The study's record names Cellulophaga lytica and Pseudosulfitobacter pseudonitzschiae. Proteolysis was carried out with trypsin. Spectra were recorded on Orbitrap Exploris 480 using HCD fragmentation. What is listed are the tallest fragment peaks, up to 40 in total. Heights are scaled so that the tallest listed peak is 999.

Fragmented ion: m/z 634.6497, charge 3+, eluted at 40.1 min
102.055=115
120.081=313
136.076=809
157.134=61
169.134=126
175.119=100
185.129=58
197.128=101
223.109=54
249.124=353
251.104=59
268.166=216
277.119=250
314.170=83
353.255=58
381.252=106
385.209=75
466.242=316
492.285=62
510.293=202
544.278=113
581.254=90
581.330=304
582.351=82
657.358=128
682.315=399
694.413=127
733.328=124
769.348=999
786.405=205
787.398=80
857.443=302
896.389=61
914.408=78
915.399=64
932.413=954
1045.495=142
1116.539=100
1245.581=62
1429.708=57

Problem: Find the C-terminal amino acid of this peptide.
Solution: The residue is arginine (R).

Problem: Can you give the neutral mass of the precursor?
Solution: 1900.927 Da, from (m/z − 1.00728) × 3.

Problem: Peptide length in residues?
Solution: Length: 16 residues.

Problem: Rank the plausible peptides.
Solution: {"FEPVALEAIYSTDYQR": "confident"}

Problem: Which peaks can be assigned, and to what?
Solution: {"175.12": "y1", "466.24": "y3", "682.32": "y5", "769.35": "y6", "932.41": "y7", "1045.50": "y8", "1116.54": "y9", "1245.58": "y10", "1429.71": "y12", "277.12": "b2", "544.28": "b5", "657.36": "b6", "786.41": "b7", "857.44": "b8", "914.41": "y7-H2O", "249.12": "a2", "157.13": "internal AL-CO", "169.13": "internal PV-CO", "185.13": "internal AL", "197.13": "internal PV", "223.11": "internal YS-CO", "251.10": "internal YS", "268.17": "internal PVA", "314.17": "internal ALE", "381.25": "internal PVAL", "385.21": "internal ALEA", "510.29": "internal PVALE", "581.33": "internal PVALEA", "102.06": "imm(E)", "120.08": "imm(F)", "136.08": "imm(Y)"}

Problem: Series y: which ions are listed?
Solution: y1, y3, y5, y6, y7, y8, y9, y10 and y12.

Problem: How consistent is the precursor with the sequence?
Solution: The computed m/z is 634.6475; the error is therefore +3.5 ppm.

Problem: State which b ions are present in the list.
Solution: b2, b5, b6, b7 and b8.